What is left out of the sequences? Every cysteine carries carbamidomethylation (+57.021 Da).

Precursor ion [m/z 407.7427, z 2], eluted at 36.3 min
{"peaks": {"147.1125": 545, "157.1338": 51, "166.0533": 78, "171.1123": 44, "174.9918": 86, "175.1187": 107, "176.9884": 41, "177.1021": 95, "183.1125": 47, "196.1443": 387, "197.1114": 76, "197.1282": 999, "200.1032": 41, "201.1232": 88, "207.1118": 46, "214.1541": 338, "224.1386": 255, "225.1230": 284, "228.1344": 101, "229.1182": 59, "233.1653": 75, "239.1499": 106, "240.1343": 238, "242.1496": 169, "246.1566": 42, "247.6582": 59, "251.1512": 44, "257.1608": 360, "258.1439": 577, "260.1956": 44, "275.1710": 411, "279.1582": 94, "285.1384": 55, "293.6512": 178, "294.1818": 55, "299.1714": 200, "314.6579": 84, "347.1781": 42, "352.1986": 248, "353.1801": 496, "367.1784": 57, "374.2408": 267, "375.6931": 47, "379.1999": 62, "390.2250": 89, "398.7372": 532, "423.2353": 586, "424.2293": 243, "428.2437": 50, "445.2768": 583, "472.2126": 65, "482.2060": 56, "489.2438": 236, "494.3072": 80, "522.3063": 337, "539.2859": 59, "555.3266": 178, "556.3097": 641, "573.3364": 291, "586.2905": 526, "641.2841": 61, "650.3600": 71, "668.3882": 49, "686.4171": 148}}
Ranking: {"QLQAVQK": 0.99}
Modified residues: none
Molecular formula: C35H63N11O11
Explained intensity: 59%
Bond coverage: 6 of 6
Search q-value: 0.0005
Stretches of unproven order: none
Annotated peaks: 147.1125 is y1, 171.1123 is internal AV, 200.1032 is internal QA, 214.1541 is a2, 224.1386 is b2-H2O, 225.1230 is b2-NH3, 228.1344 is internal VQ, 242.1496 is b2, 257.1608 is y2-H2O, 258.1439 is y2-NH3, 275.1710 is y2, 299.1714 is internal QAV, 352.1986 is b3-H2O, 353.1801 is b3-NH3, 374.2408 is y3, 398.7372 is p-H2O 2+, 423.2353 is b4-H2O, 445.2768 is y4, 522.3063 is b5-H2O, 556.3097 is y5-NH3, 573.3364 is y5, 650.3600 is b6-H2O, 686.4171 is y6

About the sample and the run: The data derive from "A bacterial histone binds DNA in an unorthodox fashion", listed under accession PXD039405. The sample: organism: Bdellovibrio bacteriovorus; material: cells; extract: whole cell extract; method: Q Exactive, HCD, 120 min gradient. Enzyme used for proteolysis: trypsin. Fragment ions were generated by HCD.